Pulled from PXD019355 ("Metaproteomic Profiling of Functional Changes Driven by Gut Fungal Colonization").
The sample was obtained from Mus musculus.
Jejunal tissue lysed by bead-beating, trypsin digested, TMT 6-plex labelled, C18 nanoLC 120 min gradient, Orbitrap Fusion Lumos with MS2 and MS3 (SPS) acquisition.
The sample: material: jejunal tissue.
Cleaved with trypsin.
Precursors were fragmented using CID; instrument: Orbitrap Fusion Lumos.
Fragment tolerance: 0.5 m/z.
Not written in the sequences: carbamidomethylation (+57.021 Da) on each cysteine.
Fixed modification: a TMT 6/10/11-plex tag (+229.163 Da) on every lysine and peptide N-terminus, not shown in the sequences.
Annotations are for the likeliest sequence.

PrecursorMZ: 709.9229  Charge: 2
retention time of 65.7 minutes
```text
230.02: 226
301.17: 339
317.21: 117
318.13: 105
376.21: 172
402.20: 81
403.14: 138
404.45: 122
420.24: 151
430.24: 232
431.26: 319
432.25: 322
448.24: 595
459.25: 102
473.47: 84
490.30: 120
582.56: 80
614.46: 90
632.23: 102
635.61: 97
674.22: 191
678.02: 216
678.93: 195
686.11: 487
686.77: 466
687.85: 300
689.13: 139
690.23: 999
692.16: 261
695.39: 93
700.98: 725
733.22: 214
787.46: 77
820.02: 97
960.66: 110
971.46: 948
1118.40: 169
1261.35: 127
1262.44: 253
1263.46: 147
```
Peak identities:
ion	m/z
y7	971.46
parent-H2O^2	700.98
b2	448.24
y4	686.11
b1	301.17
b2-H2O	430.24
b5	733.22
y1	376.21
y8	1118.40
a2	420.24
y2	490.30
b4	632.23
y5	787.46
Peptide: AFPSTPVNK
Conf.: 0.99
Other possibilities: none close
Modified residues: only the fixed ones | Calculated mass: 1417.8335 Da | Mass error: -1.6 ppm | Cleavages seen: 6 of 8 | Protein's organism: Mus musculus | Specificity: one end was not made by the enzyme | Order not shown by the fragments: P3-S4, P6-V7